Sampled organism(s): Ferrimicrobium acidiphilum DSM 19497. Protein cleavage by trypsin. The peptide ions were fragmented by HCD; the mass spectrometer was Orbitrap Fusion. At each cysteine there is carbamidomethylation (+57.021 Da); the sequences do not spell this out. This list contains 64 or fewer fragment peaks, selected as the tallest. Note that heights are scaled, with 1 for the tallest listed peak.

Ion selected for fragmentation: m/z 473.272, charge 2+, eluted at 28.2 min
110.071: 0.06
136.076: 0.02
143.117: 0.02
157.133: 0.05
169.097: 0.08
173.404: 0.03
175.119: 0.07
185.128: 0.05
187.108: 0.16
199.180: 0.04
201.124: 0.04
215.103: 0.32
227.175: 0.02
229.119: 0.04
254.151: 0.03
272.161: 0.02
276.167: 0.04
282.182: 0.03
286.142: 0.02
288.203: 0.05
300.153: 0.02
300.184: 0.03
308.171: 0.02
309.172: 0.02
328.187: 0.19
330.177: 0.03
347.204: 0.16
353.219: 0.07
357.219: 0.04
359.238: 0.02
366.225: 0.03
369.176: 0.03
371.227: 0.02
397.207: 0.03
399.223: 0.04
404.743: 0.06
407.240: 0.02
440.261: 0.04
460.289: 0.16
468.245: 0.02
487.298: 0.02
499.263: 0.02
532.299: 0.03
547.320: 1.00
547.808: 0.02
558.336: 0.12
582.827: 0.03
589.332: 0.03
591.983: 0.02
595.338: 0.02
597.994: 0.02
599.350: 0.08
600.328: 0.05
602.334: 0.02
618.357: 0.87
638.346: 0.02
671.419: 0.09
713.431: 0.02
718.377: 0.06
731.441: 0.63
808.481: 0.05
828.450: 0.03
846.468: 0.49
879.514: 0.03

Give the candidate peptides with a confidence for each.
VDLASIATR [firm]

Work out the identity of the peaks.
  157.133 internal-LA-CO
  175.119 y1
  185.128 internal-LA
  187.108 a2
  201.124 internal-SI
  215.103 b2
  229.119 internal-DL
  254.151 internal-LAS-H2O
  272.161 internal-LAS
  276.167 y2
  328.187 b3
  330.177 y3-NH3
  347.204 y3
  357.219 y7-H2O^2+
  366.225 y7^2+
  371.227 a4
  399.223 b4
  460.289 y4
  468.245 b5-H2O
  547.320 y5
  618.357 y6
  713.431 y7-H2O
  731.441 y7
  828.450 y8-H2O
  846.468 y8

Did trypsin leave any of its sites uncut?
There are none.

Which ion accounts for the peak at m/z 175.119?
The peak at m/z 175.119 is the ion y1, which here means the last residue (R), charge 1+.

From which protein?
Uroporphyrinogen decarboxylase (hemE, A0A0D8FWD2), residues 281 to 289.